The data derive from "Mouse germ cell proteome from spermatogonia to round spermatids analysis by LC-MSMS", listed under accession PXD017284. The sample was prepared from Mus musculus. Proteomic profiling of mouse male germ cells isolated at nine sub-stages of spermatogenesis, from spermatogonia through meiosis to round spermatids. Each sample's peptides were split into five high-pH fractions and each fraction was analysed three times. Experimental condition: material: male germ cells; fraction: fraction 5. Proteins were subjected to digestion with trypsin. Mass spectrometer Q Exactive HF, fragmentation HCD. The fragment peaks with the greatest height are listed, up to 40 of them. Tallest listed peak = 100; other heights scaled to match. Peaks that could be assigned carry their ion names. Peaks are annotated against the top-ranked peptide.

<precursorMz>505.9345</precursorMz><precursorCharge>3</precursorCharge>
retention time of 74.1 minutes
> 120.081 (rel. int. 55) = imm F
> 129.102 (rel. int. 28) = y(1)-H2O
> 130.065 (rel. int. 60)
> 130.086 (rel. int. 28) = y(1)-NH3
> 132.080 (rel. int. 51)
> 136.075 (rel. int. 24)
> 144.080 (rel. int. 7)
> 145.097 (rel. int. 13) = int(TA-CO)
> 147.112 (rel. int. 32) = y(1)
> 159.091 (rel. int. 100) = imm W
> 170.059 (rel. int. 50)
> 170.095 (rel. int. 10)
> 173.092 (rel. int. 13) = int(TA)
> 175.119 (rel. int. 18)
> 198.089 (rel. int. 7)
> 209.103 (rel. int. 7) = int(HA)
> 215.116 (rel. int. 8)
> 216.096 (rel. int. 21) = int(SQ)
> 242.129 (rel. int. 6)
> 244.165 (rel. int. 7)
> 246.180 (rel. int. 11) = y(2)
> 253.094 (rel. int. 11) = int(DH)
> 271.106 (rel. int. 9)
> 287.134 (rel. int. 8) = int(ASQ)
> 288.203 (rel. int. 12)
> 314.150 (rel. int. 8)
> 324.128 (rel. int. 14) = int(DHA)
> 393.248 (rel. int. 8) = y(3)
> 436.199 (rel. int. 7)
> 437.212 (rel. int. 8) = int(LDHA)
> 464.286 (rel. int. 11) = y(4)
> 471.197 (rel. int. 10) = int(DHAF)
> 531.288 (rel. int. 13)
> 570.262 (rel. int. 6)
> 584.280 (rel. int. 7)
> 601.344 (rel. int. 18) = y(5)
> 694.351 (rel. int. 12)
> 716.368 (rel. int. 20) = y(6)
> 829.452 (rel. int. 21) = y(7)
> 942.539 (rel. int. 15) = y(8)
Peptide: WTASQLLDHAFVK [99%]
Formula: C71H106N18O19 | Monoisotopic mass: 1514.7882 Da | Mass error: -4.3 ppm | Matched intensity: 58% | Backbone bonds with an ion: 8 of 12 | Order not shown by the fragments: W1-Q5